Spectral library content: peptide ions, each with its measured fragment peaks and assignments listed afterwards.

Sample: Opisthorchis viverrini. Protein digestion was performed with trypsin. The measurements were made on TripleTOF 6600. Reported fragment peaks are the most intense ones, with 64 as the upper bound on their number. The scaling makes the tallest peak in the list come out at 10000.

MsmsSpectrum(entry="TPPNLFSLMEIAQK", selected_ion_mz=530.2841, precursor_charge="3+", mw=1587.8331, mzs=[103.038, 104.053, 120.080, 133.087, 147.065, 173.127, 177.109, 195.126, 199.101, 201.117, 217.137, 261.090, 275.179, 292.193, 311.166, 346.205, 360.197, 459.292, 486.324, 494.271, 495.292, 512.306, 523.281, 570.307, 588.320, 588.337, 588.354, 589.327, 670.338, 670.371, 671.356, 719.342, 719.370, 719.396, 722.356, 739.364, 739.422, 757.371, 757.431, 758.408, 832.442, 832.460, 852.452, 852.474, 870.445, 870.471, 870.502, 871.480, 884.444, 902.488, 919.492, 932.480, 983.526, 1001.562, 1002.496, 1059.620, 1095.515, 1130.569, 2117.547], intensities=[2593, 3333, 4075, 4443, 1581, 1581, 1865, 1482, 2593, 1488, 1581, 2087, 1858, 1865, 1581, 3704, 2600, 4814, 1852, 2058, 2325, 2593, 4443, 1852, 2964, 4443, 4814, 3347, 3904, 1852, 942, 5928, 10000, 4075, 1588, 6294, 2051, 5928, 2222, 1852, 4443, 2695, 4443, 3711, 4075, 3333, 2593, 3804, 1482, 1218, 7783, 741, 741, 1118, 748, 6665, 741, 2229, 8457], assignment=["", "Imm-M", "Imm-F", "", "", "", "", "", "b2", "", "", "int. ME", "y2", "", "", "y3", "y6++", "y4", "", "", "a5", "", "b5", "y5-H2O", "", "y5", "", "", "", "b6", "", "", "y6", "", "", "b7-H2O", "", "b7", "", "", "", "y7", "b8-H2O", "", "", "b8", "", "", "", "y8-NH3", "y8", "", "b9-H2O", "", "", "", "", "b10", ""])
Estimated probability: 99%

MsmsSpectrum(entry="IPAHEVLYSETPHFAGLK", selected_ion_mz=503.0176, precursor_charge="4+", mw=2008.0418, mzs=[110.070, 129.109, 136.073, 136.081, 147.114, 209.111, 249.159, 251.103, 281.051, 306.156, 419.242, 435.197, 475.001, 534.271, 535.320, 543.815, 548.285, 548.301, 576.631, 600.307, 600.651, 619.357, 623.321, 627.013, 632.660, 633.020, 633.320, 633.339, 647.335, 647.353, 647.376, 648.371, 672.375, 672.412, 682.368, 732.432, 760.425, 769.404, 769.433, 769.440, 810.418, 818.885, 870.478, 870.489, 948.497, 999.523, 999.528, 1005.030, 1008.487, 1086.535, 1086.548, 1086.563, 1086.607, 1103.510, 1127.522, 1231.607, 1249.615, 1249.621, 1362.677, 1590.840, 1709.871, 1728.905, 1749.863, 1877.944], intensities=[1616, 889, 2141, 966, 808, 1037, 1037, 728, 808, 1293, 740, 2330, 808, 3730, 1337, 728, 970, 1132, 1536, 1132, 830, 2594, 830, 1050, 10000, 990, 1848, 1566, 2069, 6462, 1041, 889, 1128, 799, 851, 889, 889, 1791, 1859, 6172, 1720, 838, 1777, 1364, 991, 2010, 809, 809, 1763, 966, 3809, 1936, 1213, 808, 853, 1421, 6338, 1373, 1050, 911, 889, 730, 1403, 3232], assignment=["Imm-H", "", "Imm-Y", "", "y1", "", "", "int. YS", "", "int. PAH", "b4", "int. PAHE", "", "int. PAHEV", "y5", "", "b5", "", "y15+++", "y16+++", "y16+++ iso1", "a6", "", "", "y17+++", "", "", "", "", "b6", "", "", "y6", "", "", "a7", "b7", "", "y7", "", "", "", "y8", "", "y17++", "", "y9", "precursor++", "", "", "", "y10", "", "", "", "y11-H2O", "", "y11", "y12", "y14", "y15-H2O", "", "b16", "y17-H2O"])
Estimated probability: 99%

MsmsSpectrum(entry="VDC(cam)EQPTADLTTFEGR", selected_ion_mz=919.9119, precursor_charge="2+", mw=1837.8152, mzs=[169.106, 199.072, 232.145, 375.112, 418.140, 504.169, 508.252, 521.213, 533.161, 609.311, 632.229, 632.302, 685.381, 710.362, 753.892, 754.406, 823.418, 901.346, 938.443, 1009.432, 1051.471, 1100.579, 1131.375, 1206.981, 1207.575, 1207.625, 1207.647, 1207.696, 1286.588, 1287.598, 1317.629, 1399.651], intensities=[726, 726, 733, 726, 1554, 1453, 726, 726, 1089, 726, 2639, 726, 726, 1089, 726, 1815, 1029, 726, 1089, 726, 726, 726, 605, 726, 10000, 3269, 1453, 726, 605, 605, 1089, 605], assignment=["", "", "y2", "", "int. C(cam)EQ", "b4", "y4", "", "int. DC(cam)EQ", "y5", "b5", "", "", "y6", "", "", "y7", "b8", "y8", "", "", "", "", "", "y11", "", "", "", "", "", "y12-H2O", ""])
Estimated probability: 99%

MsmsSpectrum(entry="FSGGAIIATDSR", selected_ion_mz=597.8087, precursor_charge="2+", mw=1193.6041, mzs=[120.081, 162.096, 175.138, 207.112, 207.121, 235.097, 235.112, 262.155, 273.121, 274.114, 299.179, 349.146, 358.210, 368.186, 375.176, 377.192, 386.204, 392.184, 392.198, 402.170, 403.200, 420.189, 460.221, 471.273, 478.209, 478.233, 488.253, 505.269, 505.294, 515.240, 515.283, 533.280, 549.257, 549.294, 552.324, 588.800, 600.325, 618.371, 646.345, 662.317, 662.349, 662.387, 757.393, 775.419, 775.443, 775.499, 803.397, 818.438, 846.456, 846.497, 879.497, 903.473, 903.534, 960.457, 960.510, 960.583, 961.484, 961.543, 1029.511, 1047.512, 1047.551, 1047.573, 1048.535, 1194.612], intensities=[4937, 514, 566, 2229, 2544, 857, 1886, 1886, 1714, 1371, 857, 1375, 1200, 1545, 857, 1375, 2229, 1718, 1420, 1028, 560, 4951, 520, 657, 689, 2404, 829, 2620, 1200, 685, 1094, 3665, 7412, 3071, 685, 1543, 863, 860, 1888, 3242, 10000, 2600, 563, 4900, 6895, 732, 563, 660, 1714, 2742, 860, 2915, 857, 857, 7266, 903, 1371, 1371, 750, 1200, 1886, 1714, 732, 5977], assignment=["Imm-F", "", "", "a2", "", "", "b2", "y2", "int. SGGA", "b3-H2O", "", "b4", "", "", "", "y3", "", "", "a5", "b5-H2O", "", "b5", "y4-H2O", "", "", "y4", "", "a6", "", "", "y11-H2O++", "b6", "y5", "", "", "precursor-H2O++", "", "", "b7", "", "y6", "", "y7-H2O", "y7", "", "", "", "b9", "y8", "", "", "y9", "", "", "y10", "", "", "", "y11-H2O", "", "y11", "", "", "precursor"])
Estimated probability: 99%

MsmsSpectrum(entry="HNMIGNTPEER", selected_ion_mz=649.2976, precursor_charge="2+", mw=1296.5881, mzs=[110.069, 110.081, 235.071, 252.102, 304.165, 349.096, 407.128, 468.232, 496.227, 513.228, 530.245, 631.797, 640.295, 640.781, 667.310, 671.338, 745.351, 792.850, 802.354, 802.395, 915.432, 994.443, 995.423, 1033.637, 1046.452, 1046.502, 1046.531, 1160.498, 1160.522, 1160.558, 1171.522, 1297.553, 1297.585, 1297.646], intensities=[712, 240, 236, 826, 472, 236, 268, 268, 740, 236, 429, 236, 505, 826, 236, 236, 236, 236, 1062, 708, 858, 388, 236, 236, 268, 594, 708, 826, 354, 1329, 504, 3894, 10000, 2124], assignment=["Imm-H", "", "b2-NH3", "b2", "y2", "", "", "a4", "b4", "y4-NH3", "y4", "", "precursor-H2O++", "precursor-NH3++", "b6", "", "y6", "", "y7", "", "y8", "b9", "", "", "", "y9", "", "", "y10", "", "", "", "precursor", ""])
Estimated probability: 99%

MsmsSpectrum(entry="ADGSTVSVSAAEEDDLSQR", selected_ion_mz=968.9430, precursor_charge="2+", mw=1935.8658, mzs=[175.124, 250.105, 256.126, 288.154, 390.220, 432.177, 460.205, 483.182, 485.224, 495.235, 503.284, 513.238, 531.275, 582.242, 618.331, 681.333, 733.321, 839.403, 862.399, 869.315, 956.977, 991.446, 1062.486, 1115.510, 1133.529, 1203.491, 1204.524, 1220.492, 1220.548, 1220.618, 1319.630, 1406.539, 1406.613, 1406.642, 1406.699, 1407.672], intensities=[1018, 1000, 1000, 1009, 2000, 1135, 1000, 1000, 1417, 1500, 1000, 2140, 1500, 1917, 1635, 2500, 1000, 1135, 1500, 833, 1000, 1500, 4634, 833, 3000, 1000, 1009, 2517, 10000, 2000, 3000, 1000, 3999, 3999, 4009, 2144], assignment=["y1", "", "", "int. STV", "y3", "b5", "", "", "", "", "y4", "b6-H2O", "", "", "y5", "", "", "", "y7", "", "", "y8", "y9", "y10-H2O", "y10", "y11-NH3", "b13", "", "y11", "", "y12", "", "", "y13", "", ""])
Estimated probability: 99%